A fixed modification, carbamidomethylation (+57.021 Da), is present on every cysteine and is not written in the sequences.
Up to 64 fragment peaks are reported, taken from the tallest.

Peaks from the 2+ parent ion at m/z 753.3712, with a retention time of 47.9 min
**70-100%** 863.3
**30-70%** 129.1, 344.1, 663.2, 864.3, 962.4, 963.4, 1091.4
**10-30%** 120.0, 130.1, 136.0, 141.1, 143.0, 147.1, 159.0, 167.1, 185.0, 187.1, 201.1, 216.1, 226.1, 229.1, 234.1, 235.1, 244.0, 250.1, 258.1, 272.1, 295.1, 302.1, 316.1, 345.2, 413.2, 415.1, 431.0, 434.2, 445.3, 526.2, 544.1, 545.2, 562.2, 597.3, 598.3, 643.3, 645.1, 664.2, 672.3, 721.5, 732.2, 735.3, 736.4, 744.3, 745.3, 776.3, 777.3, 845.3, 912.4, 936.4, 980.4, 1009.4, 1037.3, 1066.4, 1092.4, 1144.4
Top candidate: LDDAEVSLTQAESK
Match probability: 99%
Competing matches: none found
PTMs: none
Chemical formula: C62H104N16O27
Calculated monoisotopic mass: 1504.7257 Da
Precursor error: +1.4 ppm
Protein's organism: Exaiptasia diaphana
Neutral mass: 1504.728 Da
Order taken from the database: L1-D2, A11-E12
Explained peaks: 147.1 is y1; 234.1 is y2; 434.2 is y4; 562.2 is y5; 663.2 is y6; 776.3 is y7; 863.3 is y8; 962.4 is y9; 1091.4 is y10; 229.1 is b2; 344.1 is b3; 415.1 is b4; 544.1 is b5; 643.3 is b6; 129.1 is y1-H2O; 216.1 is y2-H2O; 526.2 is b5-H2O; 201.1 is a2; 316.1 is a3; 744.3 is p-H2O^2; 664.2 is y6 iso1; 864.3 is y8 iso1; 963.4 is y9 iso1; 1092.4 is y10 iso1

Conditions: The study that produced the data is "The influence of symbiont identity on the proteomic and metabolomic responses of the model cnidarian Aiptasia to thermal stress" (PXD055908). The sample was prepared from Exaiptasia diaphana. Recorded for this sample: material: host tissue fraction (symbionts removed). Digest: trypsin. MS/MS on Orbitrap Fusion Lumos, fragmentation by HCD. Fragments were measured at unit resolution, so match them within 0.5 m/z.